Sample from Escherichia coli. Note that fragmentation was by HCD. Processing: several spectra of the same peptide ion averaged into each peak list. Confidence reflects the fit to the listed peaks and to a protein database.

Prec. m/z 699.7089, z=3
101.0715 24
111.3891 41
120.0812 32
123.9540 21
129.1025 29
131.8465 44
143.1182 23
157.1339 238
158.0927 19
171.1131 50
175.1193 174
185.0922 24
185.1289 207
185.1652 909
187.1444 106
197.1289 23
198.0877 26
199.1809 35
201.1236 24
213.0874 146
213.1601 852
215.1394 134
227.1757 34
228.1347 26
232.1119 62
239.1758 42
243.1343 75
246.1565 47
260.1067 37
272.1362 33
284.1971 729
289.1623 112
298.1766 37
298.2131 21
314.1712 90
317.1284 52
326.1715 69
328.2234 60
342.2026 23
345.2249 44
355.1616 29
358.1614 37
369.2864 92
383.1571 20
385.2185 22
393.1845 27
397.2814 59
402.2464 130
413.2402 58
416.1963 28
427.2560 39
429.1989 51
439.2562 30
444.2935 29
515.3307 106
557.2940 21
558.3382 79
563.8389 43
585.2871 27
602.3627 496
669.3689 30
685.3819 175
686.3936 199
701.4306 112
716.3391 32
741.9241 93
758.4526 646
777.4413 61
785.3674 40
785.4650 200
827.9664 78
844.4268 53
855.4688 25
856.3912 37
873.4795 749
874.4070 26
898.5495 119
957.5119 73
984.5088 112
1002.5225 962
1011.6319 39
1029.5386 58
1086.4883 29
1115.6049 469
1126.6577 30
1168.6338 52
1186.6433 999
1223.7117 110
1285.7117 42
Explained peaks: imm. Q (101.07); y1-NH3 (158.09); y1 (175.12); a2 (232.11); y2 (246.16); b2 (260.11); b3 (317.13); y3 (345.22); b4 (416.20); y4 (444.29); y5 (558.34); y10++ (563.84); y6-NH3 (669.37); y6 (686.39); b8 (716.34); b9-H2O (785.37); y7 (785.47); b10-H2O (856.39); b10 (874.41); y8 (898.55); y9 (1011.63); b12 (1086.49); y10 (1126.66); y11 (1223.71)
Top hit: C[Carbamidomethyl]VGVTAGASAPDILVQNVVAR (90%)
Chemical formula: C89H153N27O29S; Calculated mass: 2096.1048 Da; Matched intensity: 13%; Residues whose order the peaks leave open: C1-V2, T5-A8, S9-A10